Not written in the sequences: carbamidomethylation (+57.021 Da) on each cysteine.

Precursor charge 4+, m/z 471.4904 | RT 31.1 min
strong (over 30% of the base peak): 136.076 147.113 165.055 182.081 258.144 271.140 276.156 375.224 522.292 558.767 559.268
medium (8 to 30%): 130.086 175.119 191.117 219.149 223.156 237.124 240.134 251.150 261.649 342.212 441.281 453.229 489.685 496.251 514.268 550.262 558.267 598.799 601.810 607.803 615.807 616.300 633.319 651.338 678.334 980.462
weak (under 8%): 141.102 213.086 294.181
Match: VK[GG]VGKEDSSSTEFVEK
Conf.: 90%
Mods: a diglycine remnant of ubiquitin on K2 | Molecular formula: C80H131N21O31 | Calculated mass: 1881.9320 Da | Share of listed intensity explained: 37% | Cleavages seen: 7 of 15 | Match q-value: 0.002 | Protein: Sorting nexin-2 (Snx2, Q9CWK8) | Location: 219-234 | Species: Mus musculus | Precursor neutral mass: 1881.932 Da
Peak annotations: 130.09: y1-17 | 147.11: y1 | 258.14: y2-18 | 261.65: y4^2 | 276.16: y2 | 342.21: b2 | 375.22: y3 | 441.28: b3 | 522.29: y4 | 607.80: b11-18^2 | 633.32: y5-18 | 651.34: y5

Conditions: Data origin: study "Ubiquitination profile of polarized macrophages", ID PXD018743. Species of origin: Mus musculus. The proteins had been digested by trypsin. The instrument was Q Exactive, and the fragmentation method was HCD.